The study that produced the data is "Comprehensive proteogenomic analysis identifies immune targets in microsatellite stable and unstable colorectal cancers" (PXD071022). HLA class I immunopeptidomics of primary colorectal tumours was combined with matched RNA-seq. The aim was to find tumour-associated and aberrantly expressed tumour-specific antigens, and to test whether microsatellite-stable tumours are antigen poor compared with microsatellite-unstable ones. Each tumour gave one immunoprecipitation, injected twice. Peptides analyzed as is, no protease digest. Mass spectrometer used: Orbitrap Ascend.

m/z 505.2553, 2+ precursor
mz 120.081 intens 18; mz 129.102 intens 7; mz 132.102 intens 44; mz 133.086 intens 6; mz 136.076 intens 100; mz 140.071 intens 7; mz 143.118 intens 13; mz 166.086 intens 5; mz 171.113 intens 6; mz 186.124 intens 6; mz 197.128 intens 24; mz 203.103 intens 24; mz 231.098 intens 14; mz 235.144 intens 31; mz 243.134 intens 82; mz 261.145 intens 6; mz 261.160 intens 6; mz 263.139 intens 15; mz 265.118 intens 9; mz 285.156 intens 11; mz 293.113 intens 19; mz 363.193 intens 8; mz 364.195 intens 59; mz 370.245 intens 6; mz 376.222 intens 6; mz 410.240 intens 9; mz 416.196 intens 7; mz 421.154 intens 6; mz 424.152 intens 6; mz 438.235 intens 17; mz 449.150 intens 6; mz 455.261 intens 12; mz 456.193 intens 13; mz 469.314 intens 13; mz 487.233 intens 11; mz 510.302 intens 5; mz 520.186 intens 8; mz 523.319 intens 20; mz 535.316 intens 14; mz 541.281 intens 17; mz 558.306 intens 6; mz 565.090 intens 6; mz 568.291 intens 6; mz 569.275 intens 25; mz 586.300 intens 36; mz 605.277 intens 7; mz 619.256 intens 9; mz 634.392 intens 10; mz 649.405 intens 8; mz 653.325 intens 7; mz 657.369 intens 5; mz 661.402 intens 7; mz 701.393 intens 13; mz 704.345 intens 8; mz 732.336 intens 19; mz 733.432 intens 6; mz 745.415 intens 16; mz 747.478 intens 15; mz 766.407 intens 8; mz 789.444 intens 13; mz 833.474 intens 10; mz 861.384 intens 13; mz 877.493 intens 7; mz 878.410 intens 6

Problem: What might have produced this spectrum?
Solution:
1. VALGNMYEL | 99%

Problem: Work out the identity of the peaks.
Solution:
y1: 132.102
y2: 261.145
b2: 171.113
b5: 455.261
b6: 586.300
b8: 878.410
y2-18: 243.134
b5-17: 438.235
b6-18: 568.291
b6-17: 569.275
b7-17: 732.336
b8-17: 861.384
a2: 143.118
a6: 558.306
int(YE-28): 265.118
int(LGN): 285.156
int(YE): 293.113
int(LGNM): 416.196
int(MYE): 424.152
imm Y: 136.076

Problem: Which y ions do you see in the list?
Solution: y1 and y2.

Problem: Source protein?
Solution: Poly [ADP-ribose] polymerase 1 (PARP1, P09874), residues 924 to 932.

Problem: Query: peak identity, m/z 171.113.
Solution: For m/z 171.113, the assignment is b2: the first 2 residues (VA), charge 1+.